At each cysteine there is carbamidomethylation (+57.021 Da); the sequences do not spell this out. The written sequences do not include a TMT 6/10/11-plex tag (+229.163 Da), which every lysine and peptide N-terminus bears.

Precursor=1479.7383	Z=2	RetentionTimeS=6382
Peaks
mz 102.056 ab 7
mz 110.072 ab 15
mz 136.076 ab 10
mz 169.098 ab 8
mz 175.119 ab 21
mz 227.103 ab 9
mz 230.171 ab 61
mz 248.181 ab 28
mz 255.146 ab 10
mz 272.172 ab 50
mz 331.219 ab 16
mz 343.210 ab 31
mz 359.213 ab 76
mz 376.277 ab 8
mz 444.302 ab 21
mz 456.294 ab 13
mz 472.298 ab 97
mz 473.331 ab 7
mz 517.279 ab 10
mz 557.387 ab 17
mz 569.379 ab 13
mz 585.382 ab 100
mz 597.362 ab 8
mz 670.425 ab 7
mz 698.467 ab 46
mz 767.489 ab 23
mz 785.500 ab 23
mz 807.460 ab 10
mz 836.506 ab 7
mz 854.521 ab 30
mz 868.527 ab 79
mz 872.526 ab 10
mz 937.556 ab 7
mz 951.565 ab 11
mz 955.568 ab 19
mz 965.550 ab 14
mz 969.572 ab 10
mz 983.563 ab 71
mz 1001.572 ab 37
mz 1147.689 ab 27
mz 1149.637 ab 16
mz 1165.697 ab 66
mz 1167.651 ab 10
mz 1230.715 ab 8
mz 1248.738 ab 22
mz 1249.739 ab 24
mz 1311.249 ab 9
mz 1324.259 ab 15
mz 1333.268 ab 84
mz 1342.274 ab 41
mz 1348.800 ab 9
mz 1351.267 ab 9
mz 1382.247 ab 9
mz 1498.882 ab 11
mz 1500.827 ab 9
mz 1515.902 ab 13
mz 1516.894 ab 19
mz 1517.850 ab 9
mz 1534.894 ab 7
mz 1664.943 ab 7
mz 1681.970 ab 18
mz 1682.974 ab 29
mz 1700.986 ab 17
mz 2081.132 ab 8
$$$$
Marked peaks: none
Rank 1: unknown
Measured neutral mass: 2957.462 Da

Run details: Sampled organism(s): Mus musculus. Conditions of this sample: method: TMT labelled, phosphopeptide enrichment, LC-MS/MS. The digestion used trypsin. Note that fragmentation was by HCD.